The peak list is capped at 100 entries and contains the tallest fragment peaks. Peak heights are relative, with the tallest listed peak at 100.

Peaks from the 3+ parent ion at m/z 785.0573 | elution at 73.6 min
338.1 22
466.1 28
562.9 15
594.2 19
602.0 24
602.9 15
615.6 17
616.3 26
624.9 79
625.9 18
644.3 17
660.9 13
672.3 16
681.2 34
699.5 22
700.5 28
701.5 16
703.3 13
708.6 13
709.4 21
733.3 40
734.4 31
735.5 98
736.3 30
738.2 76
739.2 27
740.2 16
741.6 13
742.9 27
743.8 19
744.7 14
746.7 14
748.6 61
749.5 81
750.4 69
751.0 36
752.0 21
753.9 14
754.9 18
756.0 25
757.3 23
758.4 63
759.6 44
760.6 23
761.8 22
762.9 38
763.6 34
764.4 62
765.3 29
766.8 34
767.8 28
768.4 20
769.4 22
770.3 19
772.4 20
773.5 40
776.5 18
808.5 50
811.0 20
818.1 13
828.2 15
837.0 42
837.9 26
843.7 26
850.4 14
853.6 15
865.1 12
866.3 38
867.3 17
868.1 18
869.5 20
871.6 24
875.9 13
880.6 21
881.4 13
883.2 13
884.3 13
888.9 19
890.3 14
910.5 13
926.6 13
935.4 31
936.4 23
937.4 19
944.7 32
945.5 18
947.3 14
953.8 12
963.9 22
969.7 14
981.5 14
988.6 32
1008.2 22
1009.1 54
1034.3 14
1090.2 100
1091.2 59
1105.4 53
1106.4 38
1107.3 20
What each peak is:
338.1 y2
466.1 y3
594.2 y4
624.9 y11^2
681.2 y5
733.3 b5
738.2 y6
739.2 y6 iso1
808.5 b14^2
811.0 y15^2
837.0 b15^2
866.3 y7
867.3 y7 iso1
880.6 b16^2
937.4 y8
944.7 b17^2
1034.3 b8
1090.2 b19^2
1105.4 b9
1106.4 b9 iso1
Top candidate: [Carbamidomethyl]-LHFFMPGFAPLTAQGSQQYR
Reliability: 40%
Other possibilities: LH[Carbamidomethyl]FFMPGFAPLTAQGSQQYR (20%); LHFFM[Carbamidomethyl]PGFAPLTAQGSQQYR (10%)
The doubt is over which residue is modified.

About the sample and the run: Protease: trypsin. The spectra were recorded with CID fragmentation. Low-resolution MS/MS; allow 0.5 m/z on fragment masses.